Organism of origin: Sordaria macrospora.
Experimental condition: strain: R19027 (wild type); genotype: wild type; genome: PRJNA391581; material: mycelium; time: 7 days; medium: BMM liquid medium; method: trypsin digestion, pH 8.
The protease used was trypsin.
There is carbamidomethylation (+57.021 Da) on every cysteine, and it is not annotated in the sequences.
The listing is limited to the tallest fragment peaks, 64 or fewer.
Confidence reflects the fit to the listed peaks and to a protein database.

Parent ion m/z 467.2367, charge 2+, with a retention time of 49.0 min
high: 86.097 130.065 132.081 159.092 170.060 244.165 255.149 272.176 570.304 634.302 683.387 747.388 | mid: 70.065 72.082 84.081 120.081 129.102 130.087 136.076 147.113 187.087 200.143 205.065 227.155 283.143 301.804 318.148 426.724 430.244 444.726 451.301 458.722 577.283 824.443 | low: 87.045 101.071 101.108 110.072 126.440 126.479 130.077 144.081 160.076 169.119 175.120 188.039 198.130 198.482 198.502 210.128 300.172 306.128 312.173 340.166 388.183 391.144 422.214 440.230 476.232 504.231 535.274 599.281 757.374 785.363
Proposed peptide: WLGM(+15.99)WPK
Certainty: confident
Formula: C46H64N10O9S | Theoretical neutral mass: 932.4578 Da | Error: +1.1 ppm | Intensity explained: 59% | Bond coverage: 6 of 6 | Taxon: Sordaria macrospora | Observed mass: 932.459 Da | Order not fixed by the main ion series: none
Peak assignments: 70.07 = imm(P); 84.08 = imm(K-NH3); 86.10 = imm(L/I); 101.11 = imm(K); 129.10 = y1-H2O+; 130.09 = y1-NH3+; 147.11 = y1+; 159.09 = imm(W); 205.07 = int GM(+15.99); 244.17 = y2+; 272.18 = a2+; 300.17 = b2+; 318.15 = int LGM(+15.99); 391.14 = int GM(+15.99)W; 430.24 = y3+; 440.23 = b4-CH4SO+; 458.72 = precursor-NH3++; 476.23 = a4+; 504.23 = b4+; 570.30 = y5-CH4SO+; 577.28 = y4+; 634.30 = y5+; 683.39 = y6-CH4SO+; 747.39 = y6+